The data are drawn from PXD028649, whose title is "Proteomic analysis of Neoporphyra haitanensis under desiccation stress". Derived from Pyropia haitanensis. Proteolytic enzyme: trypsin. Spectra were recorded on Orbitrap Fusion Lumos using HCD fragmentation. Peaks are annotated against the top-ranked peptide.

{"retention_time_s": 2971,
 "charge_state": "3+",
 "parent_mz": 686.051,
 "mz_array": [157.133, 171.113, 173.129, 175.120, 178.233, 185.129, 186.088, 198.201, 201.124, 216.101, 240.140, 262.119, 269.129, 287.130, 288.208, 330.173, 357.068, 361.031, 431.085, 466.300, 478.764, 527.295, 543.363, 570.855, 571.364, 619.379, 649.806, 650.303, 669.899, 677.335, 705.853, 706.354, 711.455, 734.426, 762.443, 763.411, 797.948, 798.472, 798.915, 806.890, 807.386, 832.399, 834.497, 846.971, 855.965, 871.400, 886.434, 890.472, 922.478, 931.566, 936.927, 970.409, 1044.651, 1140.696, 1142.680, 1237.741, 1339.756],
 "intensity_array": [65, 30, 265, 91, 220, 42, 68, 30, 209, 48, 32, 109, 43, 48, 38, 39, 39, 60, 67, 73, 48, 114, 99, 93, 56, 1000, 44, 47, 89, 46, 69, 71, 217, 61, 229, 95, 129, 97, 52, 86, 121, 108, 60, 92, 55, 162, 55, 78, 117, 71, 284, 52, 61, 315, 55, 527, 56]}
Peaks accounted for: y1 +R (175.12); y2 +L (288.21); y6 (711.46); y10 (1140.70); y10++ (570.86); y11 +P (1237.74); y11++ (619.38); y12++ +T (669.90); y15++ +GGA (762.44); y16++ +A (797.95); b2 +SL (201.12); a2 (173.13); int. NA (186.09); int. FN (262.12)
Sequence: SLFNAGGATPPGFKPINVLR [90%]
Chemical formula: C95H150N26O25
Calculated mass: 2055.1265 Da
Intensity explained: 51%
Bond coverage: 9 of 19
Order not shown by the fragments: S1-L2, F3-N4, G6-A8, P11-K14, P15-V18